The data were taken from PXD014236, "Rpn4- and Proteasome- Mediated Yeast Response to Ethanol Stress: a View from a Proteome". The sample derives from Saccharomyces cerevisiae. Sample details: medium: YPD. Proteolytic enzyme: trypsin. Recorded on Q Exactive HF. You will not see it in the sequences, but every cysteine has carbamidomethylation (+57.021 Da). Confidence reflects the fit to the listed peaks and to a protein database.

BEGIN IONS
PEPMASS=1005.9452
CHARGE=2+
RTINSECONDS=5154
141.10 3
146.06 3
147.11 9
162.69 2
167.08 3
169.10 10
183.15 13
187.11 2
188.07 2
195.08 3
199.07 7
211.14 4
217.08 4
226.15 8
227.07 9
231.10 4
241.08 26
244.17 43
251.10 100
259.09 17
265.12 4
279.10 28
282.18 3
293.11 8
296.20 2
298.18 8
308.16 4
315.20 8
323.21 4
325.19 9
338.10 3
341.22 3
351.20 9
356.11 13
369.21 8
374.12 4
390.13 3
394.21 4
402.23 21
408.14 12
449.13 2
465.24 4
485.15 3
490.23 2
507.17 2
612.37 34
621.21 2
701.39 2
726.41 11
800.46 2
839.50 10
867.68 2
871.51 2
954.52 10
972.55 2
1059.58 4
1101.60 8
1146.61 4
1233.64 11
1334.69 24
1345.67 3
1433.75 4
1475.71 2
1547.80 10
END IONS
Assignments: y1 = 147.11; y2 = 244.17; y3 = 315.20; y4 = 402.23; y6 = 612.37; y7 = 726.41; y8 = 839.50; y9 = 954.52; y10 = 1101.60; y12 = 1345.67; b2 = 279.10; b3 = 408.14; y2-H2O = 226.15; y3-NH3 = 298.18; b3-H2O = 390.13; a2 = 251.10; internal AP-CO = 141.10; internal AP = 169.10; internal PI-CO = 183.15; internal PI = 211.14; internal EE-CO = 231.10; internal EE-H2O = 241.08; internal EE = 259.09; internal YE-CO = 265.12; internal YE = 293.11; internal LNP = 325.19; internal EED-H2O = 356.11; internal PISA = 369.21; internal EED = 374.12; internal FDLN = 490.23; internal DEFD = 507.17
Sequence: DYEEEDEFDLNPISAPK
How sure: high, 99%
Competing matches: none
Modifications: none
Molecular formula: C88H127N19O35
Mass error: +0.8 ppm
Matched intensity: 75%
Cleavages seen: 12 of 16
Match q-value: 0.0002
Protein's organism: Saccharomyces cerevisiae